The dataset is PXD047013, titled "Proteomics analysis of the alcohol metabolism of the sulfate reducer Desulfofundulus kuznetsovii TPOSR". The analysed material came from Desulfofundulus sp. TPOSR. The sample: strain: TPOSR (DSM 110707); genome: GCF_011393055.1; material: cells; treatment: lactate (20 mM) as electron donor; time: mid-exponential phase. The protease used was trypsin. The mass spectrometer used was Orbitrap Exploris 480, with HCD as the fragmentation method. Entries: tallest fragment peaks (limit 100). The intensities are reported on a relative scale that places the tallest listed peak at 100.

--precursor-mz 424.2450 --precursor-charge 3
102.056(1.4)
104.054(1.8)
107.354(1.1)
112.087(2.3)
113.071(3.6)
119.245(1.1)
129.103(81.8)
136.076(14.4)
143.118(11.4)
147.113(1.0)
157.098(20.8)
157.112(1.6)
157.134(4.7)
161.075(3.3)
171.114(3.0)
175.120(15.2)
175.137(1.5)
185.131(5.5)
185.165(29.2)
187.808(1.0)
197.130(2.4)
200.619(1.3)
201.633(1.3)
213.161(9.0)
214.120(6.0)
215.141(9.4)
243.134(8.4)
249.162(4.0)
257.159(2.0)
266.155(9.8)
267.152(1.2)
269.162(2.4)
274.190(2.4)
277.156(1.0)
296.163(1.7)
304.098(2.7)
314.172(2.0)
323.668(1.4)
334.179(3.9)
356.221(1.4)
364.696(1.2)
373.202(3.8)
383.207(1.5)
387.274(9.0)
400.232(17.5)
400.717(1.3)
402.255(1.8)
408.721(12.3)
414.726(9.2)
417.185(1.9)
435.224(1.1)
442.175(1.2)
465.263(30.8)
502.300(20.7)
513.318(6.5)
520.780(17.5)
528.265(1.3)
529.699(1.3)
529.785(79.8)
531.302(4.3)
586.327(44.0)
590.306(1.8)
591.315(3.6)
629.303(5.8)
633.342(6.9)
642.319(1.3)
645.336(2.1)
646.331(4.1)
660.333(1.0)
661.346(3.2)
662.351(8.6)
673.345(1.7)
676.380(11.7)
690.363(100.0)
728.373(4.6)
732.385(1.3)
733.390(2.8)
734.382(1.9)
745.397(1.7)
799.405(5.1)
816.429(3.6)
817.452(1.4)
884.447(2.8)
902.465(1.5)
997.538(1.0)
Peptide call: VLELAVDEARR
How sure: 99%
Elemental formula: C54H95N17O18
Error: +7.1 ppm
Matched intensity: 40%
Backbone bonds with an ion: 9 of 10
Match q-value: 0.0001
Explained peaks: 529.785 = y9^2, 586.327 = y10^2, 465.263 = y8^2, 185.165 = a2, 520.780 = y9-H2O^2, 175.120 = y1, 408.721 = y7^2, 266.155 = y4^2, 213.161 = b2, 629.303 = y5-NH3, 799.405 = y7-NH3, 728.373 = y6-NH3, 531.302 = y4, 646.331 = y5, 373.202 = y6^2, 816.429 = y7, 112.087 = R-NH3 immonium, 314.172 = internal ELA, 402.255 = y3, 745.397 = y6, 296.163 = internal ELA-H2O, 102.056 = E immonium, 356.221 = internal LEL, 323.668 = y5^2, 201.633 = y3^2
Looks chimeric with: GVGMDIVR [z=2] - 157.098 = b2, 214.120 = b3, 274.190 = y2, 387.274 = y3, 502.300 = y4, 633.342 = y5, 690.363 = y6